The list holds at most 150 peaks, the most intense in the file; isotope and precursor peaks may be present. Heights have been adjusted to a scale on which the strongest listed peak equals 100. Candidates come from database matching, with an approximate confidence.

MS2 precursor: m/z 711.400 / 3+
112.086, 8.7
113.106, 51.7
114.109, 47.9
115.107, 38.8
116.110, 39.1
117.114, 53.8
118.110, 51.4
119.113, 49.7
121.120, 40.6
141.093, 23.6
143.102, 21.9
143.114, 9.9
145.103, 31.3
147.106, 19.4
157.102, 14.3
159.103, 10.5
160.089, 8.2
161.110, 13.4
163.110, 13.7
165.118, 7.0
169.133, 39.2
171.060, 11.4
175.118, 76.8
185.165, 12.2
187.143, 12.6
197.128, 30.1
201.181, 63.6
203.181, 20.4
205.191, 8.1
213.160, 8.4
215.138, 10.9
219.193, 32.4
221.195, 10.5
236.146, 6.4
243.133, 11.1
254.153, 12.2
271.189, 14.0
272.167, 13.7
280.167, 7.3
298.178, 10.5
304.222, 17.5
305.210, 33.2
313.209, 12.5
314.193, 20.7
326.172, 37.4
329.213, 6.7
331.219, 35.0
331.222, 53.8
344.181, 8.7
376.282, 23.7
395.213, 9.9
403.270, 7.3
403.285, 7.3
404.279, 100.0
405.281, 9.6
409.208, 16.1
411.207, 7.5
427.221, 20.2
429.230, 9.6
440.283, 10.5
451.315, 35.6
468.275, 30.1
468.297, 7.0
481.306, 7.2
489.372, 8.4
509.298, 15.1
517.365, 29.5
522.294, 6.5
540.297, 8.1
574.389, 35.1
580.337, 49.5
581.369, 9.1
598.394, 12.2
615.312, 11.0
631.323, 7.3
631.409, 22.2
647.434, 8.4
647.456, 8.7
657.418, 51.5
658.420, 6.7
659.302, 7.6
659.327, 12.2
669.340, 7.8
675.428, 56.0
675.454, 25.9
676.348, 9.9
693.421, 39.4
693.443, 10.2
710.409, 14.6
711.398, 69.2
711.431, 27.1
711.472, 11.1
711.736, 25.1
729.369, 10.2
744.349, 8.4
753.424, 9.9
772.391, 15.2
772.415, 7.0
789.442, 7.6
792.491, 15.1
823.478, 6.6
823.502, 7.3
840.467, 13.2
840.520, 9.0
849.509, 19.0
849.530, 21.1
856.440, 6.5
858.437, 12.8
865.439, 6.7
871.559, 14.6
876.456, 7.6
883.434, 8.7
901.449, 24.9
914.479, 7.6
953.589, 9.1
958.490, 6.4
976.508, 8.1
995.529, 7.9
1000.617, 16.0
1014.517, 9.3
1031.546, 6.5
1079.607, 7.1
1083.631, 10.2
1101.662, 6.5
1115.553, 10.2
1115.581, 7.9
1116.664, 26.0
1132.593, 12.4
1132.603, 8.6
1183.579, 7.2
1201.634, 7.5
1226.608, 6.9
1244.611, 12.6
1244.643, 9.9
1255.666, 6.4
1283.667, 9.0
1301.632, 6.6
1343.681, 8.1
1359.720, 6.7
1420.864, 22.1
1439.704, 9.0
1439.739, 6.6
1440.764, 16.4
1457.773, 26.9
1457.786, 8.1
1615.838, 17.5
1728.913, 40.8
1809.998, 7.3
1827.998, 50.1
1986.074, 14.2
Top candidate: (itraq8)-VLGTPVETIELTEDRR
Confidence in the match: 0.99
Also possible: none
Modified residues: an iTRAQ 8-plex tag on the N-terminus
Elemental formula: C85[13C]7H158N25[15N]O31
Monoisotopic mass: 2131.1792 Da
Bonds covered: 11 of 15
Protein match: Multifunctional protein CAD (Cad, B2RQC6)
Location: 501-516
Order not fixed by the main ion series: P5-V6, I9-E10, T12-D14
Matched peaks: y1 at 175.118 | y2 at 331.219 | y5 at 676.348 | y6^2 at 395.213 | y8 at 1031.546 | y9 at 1132.593 | y10^2 at 631.323 | y12 at 1457.773 | y12^2 at 729.369 | y14 at 1615.838 | y15 at 1728.913 | b1 at 404.279 | b2 at 517.365 | b3 at 574.389 | b4 at 675.428 | b6 at 871.559 | b7 at 1000.617 | b8 at 1101.662 | y2-H2O at 313.209 | y2-NH3 at 314.193 | y5-NH3 at 659.302 | y6-NH3 at 772.391 | y7-NH3 at 901.449 | y8-NH3 at 1014.517 | y9-NH3 at 1115.553 | y10-NH3 at 1244.611 | y11-NH3 at 1343.681 | y12-H2O at 1439.739 | y15-NH3^2 at 856.440 | b4-H2O at 657.418 | b8-H2O at 1083.631 | a1 at 376.282 | a2 at 489.372 | parent^3 at 711.398 | internal TPV-H2O at 280.167 | internal TPV at 298.178 | internal PVE at 326.172 | internal ETI at 344.181 | internal TPVE at 427.221 | Imm-R-NH3 at 112.086 | cleaved tag at 305.210 | reporter at 113.106 | reporter at 114.109 | reporter at 115.107 | reporter at 116.110 | reporter at 117.114 | reporter at 118.110 | reporter at 119.113 | reporter at 121.120 | b1 iso1 at 405.281 | b4-H2O iso1 at 658.420 | parent^3 iso1 at 711.736

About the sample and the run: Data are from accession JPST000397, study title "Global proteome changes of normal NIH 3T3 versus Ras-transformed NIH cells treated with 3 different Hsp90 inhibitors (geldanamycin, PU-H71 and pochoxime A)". In terms of species, the sample is from Mus musculus. Conditions of this sample: material: cultured fibroblast cells; time: 24 h treatment; medium: DMEM with 10% fetal bovine serum; mixed in run: normal NIH-3T3 and Ras-transformed NIH-3T3 cells treated with vehicle (DMSO), geldanamycin, PU-H71 or pochoxime A. Cleavage enzyme: trypsin. Analysis was carried out on TripleTOF 5600.